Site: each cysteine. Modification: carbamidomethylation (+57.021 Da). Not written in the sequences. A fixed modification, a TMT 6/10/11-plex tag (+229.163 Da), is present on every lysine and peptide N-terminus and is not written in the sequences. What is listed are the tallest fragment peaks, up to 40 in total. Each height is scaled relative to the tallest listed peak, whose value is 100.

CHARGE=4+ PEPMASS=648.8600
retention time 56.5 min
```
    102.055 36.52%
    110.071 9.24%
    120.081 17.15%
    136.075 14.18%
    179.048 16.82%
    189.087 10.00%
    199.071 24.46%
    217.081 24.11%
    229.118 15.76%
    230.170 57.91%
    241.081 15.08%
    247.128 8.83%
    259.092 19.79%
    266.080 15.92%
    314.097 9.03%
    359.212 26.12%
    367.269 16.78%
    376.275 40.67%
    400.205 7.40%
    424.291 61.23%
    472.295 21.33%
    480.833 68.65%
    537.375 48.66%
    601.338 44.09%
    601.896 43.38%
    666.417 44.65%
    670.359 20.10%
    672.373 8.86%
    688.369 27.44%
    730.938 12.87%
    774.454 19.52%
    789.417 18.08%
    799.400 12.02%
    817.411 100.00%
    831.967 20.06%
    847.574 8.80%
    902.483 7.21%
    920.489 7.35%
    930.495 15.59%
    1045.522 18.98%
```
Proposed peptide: EIESEIDSEEELINKK (prob. 0.99)
PTMs: only the fixed ones | Monoisotopic mass: 2591.4150 Da | Mass error: -1.6 ppm | Share of listed intensity explained: 88% | Backbone bonds with an ion: 15 of 15 | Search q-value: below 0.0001 | Protein: DNA replication licensing factor MCM6 (Mcm6, P97311) | Protein's organism: Mus musculus | Observed mass: 2591.411 Da | Residues the ladder does not order: none
Ion assignments:
ion	m/z
E immonium	102.055
internal-ES-CO	189.087
internal-ES-H2O	199.071
internal-ES	217.081
internal-ID	229.118
cleaved tag	230.170
internal-EE-H2O	241.081
internal-EE	259.092
b1	359.212
y2 2+	367.269
y1	376.275
y3 2+	424.291
b2	472.295
y4 2+	480.833
y5 2+	537.375
b3	601.338
y6 2+	601.896
y7 2+	666.417
b4-H2O	670.359
b4	688.369
y8 2+	730.938
y9 2+	774.454
a5	789.417
b5-H2O	799.400
b5	817.411
y10 2+	831.967
y3	847.574
b6	930.495
b7	1045.522

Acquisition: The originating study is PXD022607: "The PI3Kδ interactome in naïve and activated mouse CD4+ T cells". The sample is from Mus musculus. Sample conditions: material: CD4+ T cell blasts; extract: streptavidin affinity purification; mixed: p110δ-AviTag vs control pull-down, unstimulated vs TCR-stimulated. Proteins were digested with trypsin. The peptide ions were fragmented by HCD; the mass spectrometer was Q Exactive Plus.